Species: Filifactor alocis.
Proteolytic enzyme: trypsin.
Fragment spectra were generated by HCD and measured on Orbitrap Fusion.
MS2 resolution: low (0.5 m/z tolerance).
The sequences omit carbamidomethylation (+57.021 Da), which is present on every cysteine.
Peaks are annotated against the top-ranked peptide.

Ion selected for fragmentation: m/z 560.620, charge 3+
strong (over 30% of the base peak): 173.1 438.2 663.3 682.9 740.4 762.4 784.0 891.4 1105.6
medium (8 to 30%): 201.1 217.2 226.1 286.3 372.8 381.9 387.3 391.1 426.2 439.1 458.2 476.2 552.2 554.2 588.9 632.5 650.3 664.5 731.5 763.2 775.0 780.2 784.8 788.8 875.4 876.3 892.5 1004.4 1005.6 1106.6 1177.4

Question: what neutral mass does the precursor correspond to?
With 1.00728 as the proton mass, (m/z − 1.00728) × 3 = 1678.838 Da.

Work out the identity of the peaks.
173.1 a_2, 201.1 b_2, 381.9 y_7++, 476.2 a_5, 588.9 y_11++, 632.5 y_12++, 663.3 y_6, 664.5 y_6 isotope, 682.9 y_13++, 731.5 y_14-H2O++, 740.4 y_14++, 762.4 y_7, 763.2 y_7 isotope, 775.0 y_15-H2O++, 784.0 y_15++, 891.4 y_8, 892.5 y_8 isotope, 1004.4 y_9, 1005.6 y_9 isotope, 1105.6 y_10, 1106.6 y_10 isotope

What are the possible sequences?
LSDTSATIEVGSDRTK
Reliability: 99%

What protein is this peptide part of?
Preprotein translocase, YajC subunit (yajC, D6GTP1), residues 63 to 78.

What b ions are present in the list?
b2.